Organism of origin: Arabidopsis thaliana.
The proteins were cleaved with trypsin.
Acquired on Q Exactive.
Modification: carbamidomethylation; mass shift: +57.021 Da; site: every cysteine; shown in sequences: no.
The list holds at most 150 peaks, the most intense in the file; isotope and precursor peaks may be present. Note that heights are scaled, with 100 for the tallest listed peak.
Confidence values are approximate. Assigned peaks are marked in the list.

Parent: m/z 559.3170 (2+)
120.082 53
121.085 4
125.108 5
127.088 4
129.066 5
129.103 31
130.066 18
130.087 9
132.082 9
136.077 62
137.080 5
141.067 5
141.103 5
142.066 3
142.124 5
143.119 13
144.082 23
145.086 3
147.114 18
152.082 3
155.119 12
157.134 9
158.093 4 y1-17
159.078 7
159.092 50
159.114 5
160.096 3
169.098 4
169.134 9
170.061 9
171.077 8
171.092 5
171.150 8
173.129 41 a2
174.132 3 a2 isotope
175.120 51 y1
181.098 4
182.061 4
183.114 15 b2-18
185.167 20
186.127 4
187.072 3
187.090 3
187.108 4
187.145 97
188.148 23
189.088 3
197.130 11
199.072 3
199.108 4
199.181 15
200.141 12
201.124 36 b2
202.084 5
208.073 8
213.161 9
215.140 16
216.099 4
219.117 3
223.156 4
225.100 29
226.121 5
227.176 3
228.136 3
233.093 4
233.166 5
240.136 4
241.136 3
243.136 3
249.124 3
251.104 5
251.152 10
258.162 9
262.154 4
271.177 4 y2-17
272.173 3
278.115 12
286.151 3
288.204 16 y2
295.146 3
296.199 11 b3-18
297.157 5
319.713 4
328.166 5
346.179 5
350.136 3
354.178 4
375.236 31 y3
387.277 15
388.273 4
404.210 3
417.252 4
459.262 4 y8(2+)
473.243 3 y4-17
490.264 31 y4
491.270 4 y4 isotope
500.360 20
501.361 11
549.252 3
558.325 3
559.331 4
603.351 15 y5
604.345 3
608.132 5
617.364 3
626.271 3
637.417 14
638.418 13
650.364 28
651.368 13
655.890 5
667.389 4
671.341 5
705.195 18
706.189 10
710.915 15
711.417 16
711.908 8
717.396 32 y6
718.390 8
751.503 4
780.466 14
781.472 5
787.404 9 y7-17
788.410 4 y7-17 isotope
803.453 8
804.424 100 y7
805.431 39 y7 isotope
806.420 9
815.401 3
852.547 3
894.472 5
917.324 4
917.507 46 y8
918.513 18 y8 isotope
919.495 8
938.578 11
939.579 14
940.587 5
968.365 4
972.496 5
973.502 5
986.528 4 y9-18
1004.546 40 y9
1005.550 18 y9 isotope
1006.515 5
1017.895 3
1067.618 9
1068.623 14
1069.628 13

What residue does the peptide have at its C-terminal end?
Arginine [R].

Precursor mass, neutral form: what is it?
1116.619 Da, calculated as (m/z − 1.00728) × 2.

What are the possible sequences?
LSLSNIDSLR
Confidence in the match: confident

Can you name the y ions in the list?
y1, y2, y3, y4, y5, y6, y7, y8 and y9.

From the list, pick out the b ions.
b2.

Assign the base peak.
The peak at m/z 804.424 is assigned to y7, which represents the last 7 residues (SNIDSLR), charge 1+.

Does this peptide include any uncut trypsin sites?
No site was missed.